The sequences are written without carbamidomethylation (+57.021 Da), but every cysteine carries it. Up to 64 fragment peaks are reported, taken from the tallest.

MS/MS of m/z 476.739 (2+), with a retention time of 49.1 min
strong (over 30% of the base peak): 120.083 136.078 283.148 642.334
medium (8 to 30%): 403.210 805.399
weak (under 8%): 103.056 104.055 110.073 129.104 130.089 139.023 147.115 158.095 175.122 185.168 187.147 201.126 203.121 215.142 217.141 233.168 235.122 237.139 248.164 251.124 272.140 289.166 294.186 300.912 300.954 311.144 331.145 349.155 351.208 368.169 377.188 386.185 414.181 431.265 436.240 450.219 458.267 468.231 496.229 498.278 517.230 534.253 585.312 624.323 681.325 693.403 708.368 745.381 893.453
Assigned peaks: y1 147.115; y2 294.186; y3 351.208; y4 498.278; y5 585.312; y6 642.334; y7 805.399; b2 311.144; b3 368.169; y1-H2O 129.104; y1-NH3 130.089; y6-H2O 624.323; a2 283.148; int GSFG 349.155; F immonium 120.083; Y immonium 136.078
Top candidate: FYGSFGFK
Confidence in the match: confident, 99%
Modifications: none
Elemental formula: C49H61N9O11
Calculated mass: 951.4491 Da
Backbone bonds with an ion: 7 of 7
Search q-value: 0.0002
Neutral mass: 951.463 Da
Residues whose order the peaks leave open: none
Likely interfering peptide: YPHVTFFMNGGR (3+), giving y1 175.122; y3 289.166; y4 403.210; y5 534.253; y6 681.325; b6 745.381

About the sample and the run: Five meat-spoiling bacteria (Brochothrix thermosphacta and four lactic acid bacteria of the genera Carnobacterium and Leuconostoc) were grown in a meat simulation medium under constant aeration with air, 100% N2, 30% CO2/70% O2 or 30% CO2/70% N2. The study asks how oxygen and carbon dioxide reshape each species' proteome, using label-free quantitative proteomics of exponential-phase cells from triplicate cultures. Protein cleavage by trypsin. Instrument: Q Exactive HF-X, HCD.